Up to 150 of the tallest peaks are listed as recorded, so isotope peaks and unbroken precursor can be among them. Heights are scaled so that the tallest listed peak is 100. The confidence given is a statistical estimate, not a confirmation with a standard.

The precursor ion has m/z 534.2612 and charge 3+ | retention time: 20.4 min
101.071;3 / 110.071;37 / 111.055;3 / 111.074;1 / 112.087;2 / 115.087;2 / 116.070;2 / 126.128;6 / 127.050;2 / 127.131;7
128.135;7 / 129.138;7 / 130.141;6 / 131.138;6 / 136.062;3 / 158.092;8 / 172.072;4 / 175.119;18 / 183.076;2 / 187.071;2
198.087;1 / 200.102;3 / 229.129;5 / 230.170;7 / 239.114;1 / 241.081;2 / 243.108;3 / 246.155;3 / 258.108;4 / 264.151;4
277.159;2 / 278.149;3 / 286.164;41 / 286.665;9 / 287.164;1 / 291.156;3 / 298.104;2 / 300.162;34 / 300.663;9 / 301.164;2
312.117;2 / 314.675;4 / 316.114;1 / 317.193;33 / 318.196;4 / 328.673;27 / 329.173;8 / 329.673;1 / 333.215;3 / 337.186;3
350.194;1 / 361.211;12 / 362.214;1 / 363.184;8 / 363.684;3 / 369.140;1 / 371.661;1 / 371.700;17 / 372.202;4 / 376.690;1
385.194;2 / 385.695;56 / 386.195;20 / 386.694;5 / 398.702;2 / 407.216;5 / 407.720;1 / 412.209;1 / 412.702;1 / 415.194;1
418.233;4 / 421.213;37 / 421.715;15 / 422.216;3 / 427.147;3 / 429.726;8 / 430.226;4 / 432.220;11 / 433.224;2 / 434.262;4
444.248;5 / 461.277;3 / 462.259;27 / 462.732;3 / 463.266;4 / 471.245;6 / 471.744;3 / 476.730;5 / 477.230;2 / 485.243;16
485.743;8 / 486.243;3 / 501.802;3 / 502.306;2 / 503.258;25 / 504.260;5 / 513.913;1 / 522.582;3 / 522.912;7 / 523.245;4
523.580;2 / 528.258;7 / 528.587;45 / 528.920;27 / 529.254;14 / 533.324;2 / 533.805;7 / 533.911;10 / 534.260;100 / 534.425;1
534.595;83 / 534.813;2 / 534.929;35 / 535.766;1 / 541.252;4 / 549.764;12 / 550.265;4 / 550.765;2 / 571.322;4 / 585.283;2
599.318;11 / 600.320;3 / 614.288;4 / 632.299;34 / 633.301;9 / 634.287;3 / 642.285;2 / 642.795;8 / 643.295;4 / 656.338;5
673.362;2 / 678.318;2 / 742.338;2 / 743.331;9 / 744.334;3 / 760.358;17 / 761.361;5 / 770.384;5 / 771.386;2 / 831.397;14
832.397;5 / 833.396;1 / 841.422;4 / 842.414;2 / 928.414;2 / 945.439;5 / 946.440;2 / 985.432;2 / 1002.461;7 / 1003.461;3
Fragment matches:
101.07 Imm-Q
110.07 Imm-H
111.07 Imm-H iso1
112.09 Imm-R-NH3
126.13 reporter ion
127.13 reporter ion
128.14 reporter ion
129.14 reporter ion
130.14 reporter ion
131.14 reporter ion
158.09 y1-NH3
172.07 GN internal
175.12 y1
187.07 AD internal
200.10 AQ internal
229.13 y2-NH3
230.17 intact tag
239.11 TH internal
243.11 GNA internal
246.16 y2
258.11 QE internal
291.16 b3-H2O²⁺
298.10 EAD-H2O internal
300.16 b3²⁺
300.66 b3²⁺ iso1
301.16 b3²⁺ iso2
316.11 EAD internal
317.19 y3
318.20 y3 iso1
328.67 b4²⁺
329.17 b4²⁺ iso1
329.67 b4²⁺ iso2
333.22 a1
361.21 b1
362.21 b1 iso1
376.69 b5-H2O²⁺
385.70 b5²⁺
386.20 b5²⁺ iso1
386.69 b5²⁺ iso2
412.21 b6-H2O²⁺
412.70 b6-NH3²⁺
415.19 y4-NH3
421.21 b6²⁺
421.72 b6²⁺ iso1
422.22 b6²⁺ iso2
432.22 y4
433.22 y4 iso1
434.26 a2
444.25 b2-H2O
462.26 b2
463.27 b2 iso1
476.73 b7-NH3²⁺
477.23 b7-NH3²⁺ iso1
485.24 b7²⁺
485.74 b7²⁺ iso1
486.24 b7²⁺ iso2
503.26 y5
504.26 y5 iso1
528.26 precursor-H2O³⁺
528.59 precursor-NH3³⁺
528.92 precursor-NH3³⁺ iso1
529.25 precursor-NH3³⁺ iso2
534.26 precursor³⁺
534.60 precursor³⁺ iso1
534.93 precursor³⁺ iso2
541.25 b8-NH3²⁺
549.76 b8²⁺
550.27 b8²⁺ iso1
550.77 b8²⁺ iso2
571.32 a3
585.28 b9²⁺
599.32 b3
600.32 b3 iso1
614.29 y6-H2O
632.30 y6
633.30 y6 iso1
634.29 b10-NH3²⁺
642.80 b10²⁺
643.30 b10²⁺ iso1
656.34 b4
678.32 b11²⁺
743.33 y7-NH3
744.33 y7-NH3 iso1
760.36 y7
761.36 y7 iso1
770.38 b5
771.39 b5 iso1
831.40 y8
832.40 y8 iso1
833.40 y8 iso2
841.42 b6
928.41 y9-NH3
945.44 y9
946.44 y9 iso1
985.43 y10-NH3
1002.46 y10
1003.46 y10 iso1
Candidate sequences:
  [+229.1629]-MTHGNAQEADAAR, 0.90
PTMs: a TMT 6/10/11-plex tag on the N-terminus; Formula: C61[13C]4H106N21[15N]O23S; Backbone bonds with an ion: 12 of 12; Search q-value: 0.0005; Precursor neutral mass: 1599.762 Da; Order not fixed by the main ion series: none

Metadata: A single TMT-labelled proteomics run of an Erwinia sample, apparently testing acquisition settings (Top10 HCD, isolation width 2, stepped collision energy 45, 60 min gradient). Proteins were subjected to digestion with trypsin. Precursor fragmentation: HCD.